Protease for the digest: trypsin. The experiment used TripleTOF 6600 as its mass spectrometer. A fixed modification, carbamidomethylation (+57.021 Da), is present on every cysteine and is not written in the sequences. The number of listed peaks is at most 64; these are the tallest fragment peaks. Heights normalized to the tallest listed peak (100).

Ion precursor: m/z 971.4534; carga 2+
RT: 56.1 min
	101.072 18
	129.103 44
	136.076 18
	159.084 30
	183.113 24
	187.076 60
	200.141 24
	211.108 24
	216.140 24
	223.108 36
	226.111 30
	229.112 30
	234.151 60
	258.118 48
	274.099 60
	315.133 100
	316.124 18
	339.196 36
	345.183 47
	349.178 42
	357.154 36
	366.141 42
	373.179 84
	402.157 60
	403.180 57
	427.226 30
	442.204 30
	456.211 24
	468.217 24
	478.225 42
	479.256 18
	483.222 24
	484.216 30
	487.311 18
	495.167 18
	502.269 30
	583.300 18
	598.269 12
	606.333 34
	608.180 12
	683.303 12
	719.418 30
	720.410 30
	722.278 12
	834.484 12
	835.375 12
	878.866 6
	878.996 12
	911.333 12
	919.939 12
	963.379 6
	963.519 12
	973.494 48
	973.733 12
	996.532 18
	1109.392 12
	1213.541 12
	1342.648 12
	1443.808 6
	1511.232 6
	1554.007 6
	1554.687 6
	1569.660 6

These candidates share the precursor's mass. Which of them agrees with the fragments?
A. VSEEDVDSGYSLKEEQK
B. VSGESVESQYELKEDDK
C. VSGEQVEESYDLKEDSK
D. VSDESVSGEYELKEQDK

Answer: C

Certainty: 99%
Matched peaks:
101.072 → imm. Q
129.103 → y1-H2O
136.076 → imm. Y
216.140 → a3
234.151 → y2
315.133 → internal GEQ
345.183 → a4
349.178 → y3
366.141 → internal SYD
373.179 → b4
478.225 → y4
483.222 → b5-H2O
484.216 → b5-NH3
583.300 → b6-NH3
598.269 → y10-H2O++
606.333 → y5
719.418 → y6
1213.541 → y10
1342.648 → y11